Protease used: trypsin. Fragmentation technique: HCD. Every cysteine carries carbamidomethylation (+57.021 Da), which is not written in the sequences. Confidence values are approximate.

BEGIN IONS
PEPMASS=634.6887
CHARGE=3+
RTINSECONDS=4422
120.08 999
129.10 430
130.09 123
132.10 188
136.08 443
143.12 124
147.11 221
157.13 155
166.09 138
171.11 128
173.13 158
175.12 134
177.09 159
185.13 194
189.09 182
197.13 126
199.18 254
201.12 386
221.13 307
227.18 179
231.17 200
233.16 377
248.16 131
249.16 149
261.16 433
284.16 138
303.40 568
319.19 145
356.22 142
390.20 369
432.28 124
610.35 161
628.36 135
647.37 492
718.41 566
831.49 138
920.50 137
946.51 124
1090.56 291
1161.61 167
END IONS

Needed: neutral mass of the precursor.
Computed: 1901.044 Da. Method: (m/z − 1.00728) × 3.

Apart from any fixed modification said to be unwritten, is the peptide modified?
No.

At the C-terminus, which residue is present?
Residue: lysine (K).

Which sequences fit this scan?
#1 STLGGLVLAGSDLASQLATK	very high

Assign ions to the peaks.
- y7, 718.41
- y6, 647.37
- y1-18, 129.10
- y11, 1090.56
- y1, 147.11
- b2, 189.09
- y12, 1161.61
- b7-18, 610.35
- y3, 319.19
- y8, 831.49
- b3-18, 284.16
- b7, 628.36
- y2, 248.16
- y9, 946.51
- y4, 432.28
- y1-17, 130.09

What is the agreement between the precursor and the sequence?
Theoretical m/z 634.6896; mass error -1.4 ppm.